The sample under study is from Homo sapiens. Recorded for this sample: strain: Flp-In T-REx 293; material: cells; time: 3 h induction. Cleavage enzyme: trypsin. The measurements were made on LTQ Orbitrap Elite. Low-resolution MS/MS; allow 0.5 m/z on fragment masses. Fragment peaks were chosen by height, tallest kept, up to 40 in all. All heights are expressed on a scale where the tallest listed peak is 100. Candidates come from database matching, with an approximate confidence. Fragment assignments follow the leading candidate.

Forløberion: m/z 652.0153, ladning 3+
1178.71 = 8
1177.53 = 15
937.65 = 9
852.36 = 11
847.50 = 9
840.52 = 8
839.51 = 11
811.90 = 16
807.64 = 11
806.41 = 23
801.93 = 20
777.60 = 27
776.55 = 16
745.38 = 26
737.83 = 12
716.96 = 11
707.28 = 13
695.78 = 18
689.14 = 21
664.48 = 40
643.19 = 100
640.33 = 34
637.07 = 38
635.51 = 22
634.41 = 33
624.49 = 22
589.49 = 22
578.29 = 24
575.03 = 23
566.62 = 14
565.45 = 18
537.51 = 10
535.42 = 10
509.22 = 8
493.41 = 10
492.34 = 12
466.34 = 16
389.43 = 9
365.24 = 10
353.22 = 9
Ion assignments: y3 353.22 | y4 466.34 | y5 565.45 | y6 664.48 | y7 777.60 | y7++ 389.43 | y10++ 575.03 | y11++ 624.49 | y12++ 689.14 | b5 578.29 | b6 707.28 | b7 806.41 | b10 1177.53 | b10++ 589.49 | b11-H2O++ 637.07 | b10 13C 1178.71
Top candidate: YEDGIEVNQEIVVITTK[Label:2H(4)] (confident)
Matched intensity: 43% | Cleavages seen: 8 of 16 | Protein: H/ACA ribonucleoprotein complex subunit DKC1 (DKC1, O60832) | Protein positions: 323-339 | Organism: Homo sapiens | Measured neutral mass: 1953.024 Da